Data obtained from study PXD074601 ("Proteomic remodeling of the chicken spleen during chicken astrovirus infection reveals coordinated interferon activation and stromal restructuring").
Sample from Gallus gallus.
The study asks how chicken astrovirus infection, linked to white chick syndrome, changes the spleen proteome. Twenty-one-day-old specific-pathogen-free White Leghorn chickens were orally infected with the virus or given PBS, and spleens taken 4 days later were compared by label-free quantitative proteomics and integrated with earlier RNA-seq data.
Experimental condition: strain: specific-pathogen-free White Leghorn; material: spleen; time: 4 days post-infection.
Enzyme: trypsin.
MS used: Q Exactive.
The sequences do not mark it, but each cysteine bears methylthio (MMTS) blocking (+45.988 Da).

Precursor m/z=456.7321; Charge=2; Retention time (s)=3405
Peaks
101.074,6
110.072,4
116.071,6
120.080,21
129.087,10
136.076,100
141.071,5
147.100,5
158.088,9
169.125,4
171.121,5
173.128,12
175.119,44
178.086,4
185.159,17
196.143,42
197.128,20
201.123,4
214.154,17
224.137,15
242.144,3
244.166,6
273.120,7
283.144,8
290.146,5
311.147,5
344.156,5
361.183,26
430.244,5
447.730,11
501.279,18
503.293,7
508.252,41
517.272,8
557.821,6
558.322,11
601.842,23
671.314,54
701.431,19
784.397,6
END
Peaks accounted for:
175.119 y1
290.146 y2
361.183 y3
508.252 y4
671.314 y5
784.397 y6
273.120 y2-NH3
344.156 y3-NH3
224.137 b2-H2O
214.154 a2
447.730 precursor-H2O 2+
120.080 imm F
136.076 imm Y
Candidate peptides:
#1 QLYFADR (0.99)
Calculated mass: 911.4501 Da | Intensity explained: 56% | Bond coverage: 6 of 6 | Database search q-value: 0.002 | Protein: Annexin A2 (ANXA2, P17785) | Position in protein: 267-273